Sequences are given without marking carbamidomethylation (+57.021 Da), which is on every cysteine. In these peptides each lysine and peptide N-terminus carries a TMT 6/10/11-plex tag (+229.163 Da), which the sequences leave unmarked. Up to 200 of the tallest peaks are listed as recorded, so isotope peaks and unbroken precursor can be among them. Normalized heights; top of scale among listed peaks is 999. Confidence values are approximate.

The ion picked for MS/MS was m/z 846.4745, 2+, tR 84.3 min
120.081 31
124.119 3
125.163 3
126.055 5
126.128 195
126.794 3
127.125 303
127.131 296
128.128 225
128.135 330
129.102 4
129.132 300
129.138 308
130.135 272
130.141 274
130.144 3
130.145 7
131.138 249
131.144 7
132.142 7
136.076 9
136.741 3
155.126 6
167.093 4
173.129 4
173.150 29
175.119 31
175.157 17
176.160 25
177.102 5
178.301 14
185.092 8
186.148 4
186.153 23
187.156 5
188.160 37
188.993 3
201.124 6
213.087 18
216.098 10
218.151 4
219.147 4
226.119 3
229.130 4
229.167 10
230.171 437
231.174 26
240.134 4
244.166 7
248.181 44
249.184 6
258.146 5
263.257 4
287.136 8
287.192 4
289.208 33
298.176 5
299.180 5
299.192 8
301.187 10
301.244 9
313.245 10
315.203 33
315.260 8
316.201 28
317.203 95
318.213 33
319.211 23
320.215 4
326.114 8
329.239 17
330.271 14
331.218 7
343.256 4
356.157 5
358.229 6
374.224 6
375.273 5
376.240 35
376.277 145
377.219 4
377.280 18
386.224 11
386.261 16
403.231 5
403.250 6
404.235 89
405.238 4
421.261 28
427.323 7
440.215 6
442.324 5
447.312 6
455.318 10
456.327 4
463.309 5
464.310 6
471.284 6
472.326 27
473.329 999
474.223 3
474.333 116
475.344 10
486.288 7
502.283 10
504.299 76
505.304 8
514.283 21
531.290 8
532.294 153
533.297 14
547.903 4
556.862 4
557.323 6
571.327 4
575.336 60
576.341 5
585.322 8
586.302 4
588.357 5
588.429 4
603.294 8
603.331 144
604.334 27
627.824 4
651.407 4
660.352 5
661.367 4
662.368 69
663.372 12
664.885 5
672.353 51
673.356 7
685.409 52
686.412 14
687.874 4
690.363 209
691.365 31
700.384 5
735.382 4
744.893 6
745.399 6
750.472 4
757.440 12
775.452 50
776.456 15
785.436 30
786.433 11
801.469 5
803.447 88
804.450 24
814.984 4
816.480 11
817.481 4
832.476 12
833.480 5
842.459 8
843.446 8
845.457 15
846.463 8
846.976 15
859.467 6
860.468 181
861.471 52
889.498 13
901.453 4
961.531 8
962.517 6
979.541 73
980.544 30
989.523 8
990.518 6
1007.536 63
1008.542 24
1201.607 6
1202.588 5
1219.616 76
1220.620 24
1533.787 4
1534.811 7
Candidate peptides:
1. SSQASLGFPDPK: 99%
PTMs: only the fixed ones | Precursor mass error: +2.9 ppm | Explained intensity: 88% | Bonds covered: 11 of 11 | Protein: Nestin (Nes, Q6P5H2) | Organism: Mus musculus | Neutral mass: 1690.934 Da
Peak identities:
- 120.081: imm. F
- 126.128: tag reporter
- 127.125: tag reporter
- 127.131: tag reporter
- 128.128: tag reporter
- 128.135: tag reporter
- 129.132: tag reporter
- 129.138: tag reporter
- 130.135: tag reporter
- 130.141: tag reporter
- 130.144: tag reporter
- 130.145: tag reporter
- 131.138: tag reporter
- 131.144: tag reporter
- 132.142: tag reporter isotope
- 173.129: int SL-CO
- 185.092: int PD-CO
- 201.124: int SL
- 213.087: int PD
- 216.098: int SQ
- 230.171: intact tag
- 231.174: intact tag isotope
- 240.134: int SLG-H2O
- 258.146: int SLG
- 287.136: int SQA
- 289.208: a1+
- 317.203: b1+
- 376.240: a2+
- 376.277: y1+
- 377.280: y1+ isotope
- 386.224: b2-H2O+
- 404.235: b2+
- 405.238: b2+ isotope
- 455.318: y2-H2O+
- 473.329: y2+
- 474.333: y2+ isotope
- 504.299: a3+
- 505.304: a3+ isotope
- 514.283: b3-H2O+
- 532.294: b3+
- 533.297: b3+ isotope
- 571.327: y3-NH3+
- 575.336: a4+
- 576.341: a4+ isotope
- 585.322: b4-H2O+
- 586.302: b4-NH3+
- 588.357: y3+
- 603.331: b4+
- 604.334: b4+ isotope
- 662.368: a5+
- 663.372: a5+ isotope
- 672.353: b5-H2O+
- 673.356: b5-H2O+ isotope
- 685.409: y4+
- 686.412: y4+ isotope
- 690.363: b5+
- 691.365: b5+ isotope
- 775.452: a6+
- 776.456: a6+ isotope
- 785.436: b6-H2O+
- 786.433: b6-H2O+ isotope
- 803.447: b6+
- 804.450: b6+ isotope
- 832.476: y5+
- 833.480: y5+ isotope
- 842.459: b7-H2O+
- 843.446: b7-NH3+
- 860.468: b7+
- 861.471: b7+ isotope
- 889.498: y6+
- 979.541: a8+
- 980.544: a8+ isotope
- 989.523: b8-H2O+
- 990.518: b8-H2O+ isotope
- 1007.536: b8+
- 1008.542: b8+ isotope
- 1201.607: b10-H2O+
- 1202.588: b10-NH3+
- 1219.616: b10+
- 1220.620: b10+ isotope

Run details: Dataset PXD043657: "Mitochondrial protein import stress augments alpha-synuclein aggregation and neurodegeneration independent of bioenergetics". Taxon: Mus musculus. Recorded for this sample: material: spinal cord, Triton X-100 insoluble fraction; extract: 0.5% Triton X-100 insoluble fraction. The proteins were cleaved with trypsin. The instrument in this experiment was Orbitrap Fusion Lumos.